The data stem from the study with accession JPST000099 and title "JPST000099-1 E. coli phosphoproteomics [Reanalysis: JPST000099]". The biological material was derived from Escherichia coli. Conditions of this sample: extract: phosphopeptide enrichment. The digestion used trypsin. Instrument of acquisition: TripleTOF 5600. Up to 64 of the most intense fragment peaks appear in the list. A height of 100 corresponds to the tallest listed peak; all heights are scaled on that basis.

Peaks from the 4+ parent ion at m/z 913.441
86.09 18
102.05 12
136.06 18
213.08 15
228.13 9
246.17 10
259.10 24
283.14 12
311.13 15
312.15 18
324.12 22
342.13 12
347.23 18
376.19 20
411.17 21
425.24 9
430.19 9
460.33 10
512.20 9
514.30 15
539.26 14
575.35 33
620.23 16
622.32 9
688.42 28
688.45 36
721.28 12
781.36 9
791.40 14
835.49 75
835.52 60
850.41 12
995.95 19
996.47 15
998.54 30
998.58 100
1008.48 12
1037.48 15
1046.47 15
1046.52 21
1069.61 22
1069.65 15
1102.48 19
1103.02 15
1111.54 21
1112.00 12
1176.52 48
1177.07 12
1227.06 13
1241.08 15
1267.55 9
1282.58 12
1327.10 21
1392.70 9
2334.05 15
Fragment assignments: 347.23: y3 +TVK | 575.35: y5 +DL | 688.42: y6 +L | 835.49: y7 +F | 998.54: y8 +Y | 1069.61: y9 +A | 228.13: b2 +IN | 995.95: b18^2 | 1046.47: b19^2 +T | 1112.00: b20^2 +M | 1176.52: b21^2 +E | 850.41: b15-18^2 | 1037.48: b19-18^2 | 376.19: int FLD
ID: INTDC[Carbamidomethyl]DKTDGFVITHGTDTMEETAYFLDLTVK
Posterior probability: 0.90
Modified residues: carbamidomethylation on C5
Monoisotopic mass: 3649.6804 Da
Intensity explained: 32%
Protein's organism: Escherichia coli
Measured neutral mass: 3649.735 Da
Residues the ladder does not order: I1-N2, T3-D18, E22-T23, D28-L29, T30-K32